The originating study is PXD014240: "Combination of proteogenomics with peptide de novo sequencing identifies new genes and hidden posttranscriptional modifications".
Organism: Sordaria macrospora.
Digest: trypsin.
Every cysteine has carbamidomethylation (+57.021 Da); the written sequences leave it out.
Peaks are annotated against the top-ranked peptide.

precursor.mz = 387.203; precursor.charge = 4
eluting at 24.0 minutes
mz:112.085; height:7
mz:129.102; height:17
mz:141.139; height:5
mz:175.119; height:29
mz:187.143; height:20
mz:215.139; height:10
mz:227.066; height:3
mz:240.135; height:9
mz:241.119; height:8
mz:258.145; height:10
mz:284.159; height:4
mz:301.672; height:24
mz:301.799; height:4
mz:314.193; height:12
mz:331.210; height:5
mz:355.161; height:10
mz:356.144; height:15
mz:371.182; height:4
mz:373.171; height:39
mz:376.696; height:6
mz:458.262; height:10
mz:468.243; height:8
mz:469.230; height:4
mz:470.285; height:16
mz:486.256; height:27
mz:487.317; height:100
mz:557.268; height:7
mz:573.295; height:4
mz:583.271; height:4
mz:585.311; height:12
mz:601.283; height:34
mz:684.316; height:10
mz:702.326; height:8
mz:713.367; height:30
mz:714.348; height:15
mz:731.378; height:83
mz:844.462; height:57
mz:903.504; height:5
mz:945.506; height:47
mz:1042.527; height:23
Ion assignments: y1 at 175.119, int TL-CO at 187.143, int TL at 215.139, b2-H2O at 240.135, b2-NH3 at 241.119, b2 at 258.145, y5^2 at 301.672, y2-NH3 at 314.193, b3-H2O at 355.161, b3-NH3 at 356.144, b3 at 373.171, a4 at 458.262, b4-H2O at 468.243, b4-NH3 at 469.230, y4-NH3 at 470.285, b4 at 486.256, b5-H2O at 583.271, y5-NH3 at 585.311, b5 at 601.283, b6-H2O at 684.316, b6 at 702.326, y6-H2O at 713.367, y6-NH3 at 714.348, y6 at 731.378, y7 at 844.462, y8 at 945.506, y9-H2O at 1042.527
Call: KEDLDTLEDGVRR 0.99
Molecular formula: C63H108N20O25 | Bonds covered: 8 of 12 | Neutral mass: 1544.783 Da